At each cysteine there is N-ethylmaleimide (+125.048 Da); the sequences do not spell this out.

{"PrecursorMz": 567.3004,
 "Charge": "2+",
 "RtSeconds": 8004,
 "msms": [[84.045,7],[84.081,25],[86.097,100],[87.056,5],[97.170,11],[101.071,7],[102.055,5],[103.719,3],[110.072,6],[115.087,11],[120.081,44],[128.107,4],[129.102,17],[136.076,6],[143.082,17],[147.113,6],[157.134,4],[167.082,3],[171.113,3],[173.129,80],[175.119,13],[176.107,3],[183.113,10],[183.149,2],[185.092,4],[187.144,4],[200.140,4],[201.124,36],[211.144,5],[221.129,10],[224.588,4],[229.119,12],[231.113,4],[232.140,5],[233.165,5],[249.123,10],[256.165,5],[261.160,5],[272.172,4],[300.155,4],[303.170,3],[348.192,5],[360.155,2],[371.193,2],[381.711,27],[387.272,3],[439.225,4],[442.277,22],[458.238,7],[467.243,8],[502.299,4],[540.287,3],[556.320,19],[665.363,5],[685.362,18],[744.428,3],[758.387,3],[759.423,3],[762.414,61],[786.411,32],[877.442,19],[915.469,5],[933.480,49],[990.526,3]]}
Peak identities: y1 = 175.119, y2 = 232.140, y4 = 442.277, y5 = 556.320, y6 = 685.362, y7 = 786.411, y8 = 933.480, y8++ = 467.243, b2 = 201.124, b3 = 348.192, y8-H2O = 915.469, y8-H2O++ = 458.238, b2-H2O = 183.113, a2 = 173.129, int LG = 171.113, int PL-CO = 183.149, int PL = 211.144, int FT-CO = 221.129, int FT-H2O = 231.113, int IF-CO = 233.165, int FT = 249.123, int IF = 261.160, imm E-H2O = 84.045, imm L/I = 86.097, imm N = 87.056, imm E = 102.055, imm F = 120.081
Sequence: SIFTENPLGR (confidence 99%)
Chemical formula: C50H80N14O16 | Error: -1.3 ppm | Backbone bonds with an ion: 7 of 9 | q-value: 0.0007

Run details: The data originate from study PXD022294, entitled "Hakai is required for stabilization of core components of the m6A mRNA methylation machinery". Material from Drosophila melanogaster was analysed. Experimental condition: strain: S2R+; material: cells; genotype: control knockdown (lacZ dsRNA). Cleavage enzyme: trypsin. The measurements used Q Exactive Plus as the mass spectrometer and HCD for fragmentation.